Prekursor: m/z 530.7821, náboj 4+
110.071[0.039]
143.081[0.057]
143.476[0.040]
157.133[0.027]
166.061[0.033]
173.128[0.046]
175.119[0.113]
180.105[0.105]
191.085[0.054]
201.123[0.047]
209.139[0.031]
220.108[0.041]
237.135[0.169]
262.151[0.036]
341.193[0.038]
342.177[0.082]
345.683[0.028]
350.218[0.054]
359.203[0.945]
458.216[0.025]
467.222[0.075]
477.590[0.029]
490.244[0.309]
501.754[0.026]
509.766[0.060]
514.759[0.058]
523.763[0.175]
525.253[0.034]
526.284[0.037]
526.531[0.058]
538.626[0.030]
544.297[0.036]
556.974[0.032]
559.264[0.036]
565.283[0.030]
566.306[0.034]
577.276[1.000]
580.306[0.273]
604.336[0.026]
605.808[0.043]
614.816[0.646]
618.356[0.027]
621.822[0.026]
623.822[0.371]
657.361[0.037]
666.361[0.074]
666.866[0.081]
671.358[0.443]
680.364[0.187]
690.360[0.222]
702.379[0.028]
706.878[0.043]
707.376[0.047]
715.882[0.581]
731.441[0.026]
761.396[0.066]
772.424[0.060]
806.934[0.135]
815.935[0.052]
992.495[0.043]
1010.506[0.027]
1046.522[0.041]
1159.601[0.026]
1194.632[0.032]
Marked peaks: 175.119: y1 +R | 262.151: y2 +S | 359.203: y3 +P | 180.105: y3^2+ | 490.244: y4 +M | 577.276: y5 +S | 690.360: y6 +L | 345.683: y6^2+ | 761.396: y7 +A | 237.135: b2 +VH | 350.218: b3 +I | 467.222: b8^2+ | 1046.522: b9 +L | 523.763: b9^2+ | 1159.601: b10 +L | 580.306: b10^2+ | 623.822: b11^2+ +S | 680.364: b12^2+ +L | 715.882: b13^2+ +A | 477.590: b13^3+ | 772.424: b14^2+ +L | 815.935: b15^2+ +S | 544.297: b15^3+ | 341.193: y3-H2O | 342.177: y3-NH3 | 559.264: y5-H2O | 458.216: b8-H2O^2+ | 514.759: b9-H2O^2+ | 614.816: b11-H2O^2+ | 671.358: b12-H2O^2+ | 706.878: b13-H2O^2+ | 806.934: b15-H2O^2+ | 209.139: a2 | 526.284: parent-H2O^4+ | 526.531: parent-NH3^4+ | 707.376: parent^3+ | 173.128: int. LS-CO | 201.123: int. LS | 110.071: imm. H
Putative peptide: VHINGC(pam)HTLLSLALSMPSR (prob. 70%)

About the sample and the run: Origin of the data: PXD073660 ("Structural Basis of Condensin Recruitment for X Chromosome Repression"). The analysed material came from Caenorhabditis elegans. Conditions of this sample: treatment: BS3 cross-linking; dose: 0.5 mM BS3; extract: in-gel trypsin digest of cross-linked bands. Proteolytic enzyme: trypsin. Data were collected on Orbitrap Ascend.